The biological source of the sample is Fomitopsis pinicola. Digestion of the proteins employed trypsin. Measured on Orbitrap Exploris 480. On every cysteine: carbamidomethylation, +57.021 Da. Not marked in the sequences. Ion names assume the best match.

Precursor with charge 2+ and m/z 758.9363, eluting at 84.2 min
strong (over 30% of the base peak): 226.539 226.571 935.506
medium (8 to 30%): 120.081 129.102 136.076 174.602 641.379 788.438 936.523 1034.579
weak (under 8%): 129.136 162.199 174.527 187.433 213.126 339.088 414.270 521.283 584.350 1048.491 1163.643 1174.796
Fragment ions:
y5	584.35
y6 +G	641.38
y7 +F	788.44
y8 +F	935.51
y9 +V	1034.58
immonium F	120.08
Putative IDs:
1. LLQQVFFGPLQAR [0.90]
Chemical formula: C72H113N19O17; Theoretical neutral mass: 1515.8562 Da; Precursor error: +1.2 ppm; Matched intensity: 24%; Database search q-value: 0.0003; Order not fixed by the main ion series: L1-Q4, P9-R13